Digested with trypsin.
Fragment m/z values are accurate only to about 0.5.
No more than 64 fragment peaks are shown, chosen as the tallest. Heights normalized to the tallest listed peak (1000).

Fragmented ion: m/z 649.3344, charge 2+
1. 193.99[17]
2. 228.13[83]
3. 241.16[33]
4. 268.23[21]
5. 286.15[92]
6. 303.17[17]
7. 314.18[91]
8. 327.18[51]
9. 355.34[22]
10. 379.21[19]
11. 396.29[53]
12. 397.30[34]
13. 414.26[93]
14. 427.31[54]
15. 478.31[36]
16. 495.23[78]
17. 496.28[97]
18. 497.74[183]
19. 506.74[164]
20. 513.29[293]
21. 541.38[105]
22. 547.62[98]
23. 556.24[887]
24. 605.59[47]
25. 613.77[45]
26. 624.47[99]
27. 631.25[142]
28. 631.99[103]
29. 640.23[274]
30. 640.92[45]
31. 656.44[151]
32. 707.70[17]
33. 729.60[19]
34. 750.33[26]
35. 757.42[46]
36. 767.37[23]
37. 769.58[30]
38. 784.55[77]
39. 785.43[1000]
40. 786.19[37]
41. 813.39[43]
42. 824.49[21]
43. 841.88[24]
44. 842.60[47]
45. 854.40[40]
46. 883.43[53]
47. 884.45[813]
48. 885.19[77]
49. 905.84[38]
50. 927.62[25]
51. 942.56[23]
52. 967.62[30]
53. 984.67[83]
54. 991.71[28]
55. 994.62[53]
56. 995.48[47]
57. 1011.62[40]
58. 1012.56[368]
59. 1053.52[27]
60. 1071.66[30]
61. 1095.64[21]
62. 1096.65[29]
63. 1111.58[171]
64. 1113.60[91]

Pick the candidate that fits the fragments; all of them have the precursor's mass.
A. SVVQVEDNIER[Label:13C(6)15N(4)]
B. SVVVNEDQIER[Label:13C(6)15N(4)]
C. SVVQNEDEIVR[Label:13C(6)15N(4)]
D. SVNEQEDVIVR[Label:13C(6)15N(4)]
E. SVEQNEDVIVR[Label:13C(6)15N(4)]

Candidate A. For the b and y ions, the match counts are 17 for A, 10 for B, 11 for C, 6 for D and 8 for E.

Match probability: 0.99
Ions assigned:
  314.18 y(2)
  427.31 y(3)
  541.38 y(4)
  656.44 y(5)
  785.43 y(6)
  884.45 y(7)
  1012.56 y(8)
  506.74 y(8) 2+
  1111.58 y(9)
  556.24 y(9) 2+
  286.15 b(3)
  414.26 b(4)
  513.29 b(5)
  757.42 b(7)
  984.67 b(9)
  1113.60 b(10)
  767.37 y(6)-H2O
  994.62 y(8)-H2O
  497.74 y(8)-H2O 2+
  268.23 b(3)-H2O
  396.29 b(4)-H2O
  496.28 b(5)-NH3
  624.47 b(6)-H2O
  854.40 b(8)-NH3
  967.62 b(9)-NH3
  1095.64 b(10)-H2O
  1096.65 b(10)-NH3
  640.23 parent-H2O 2+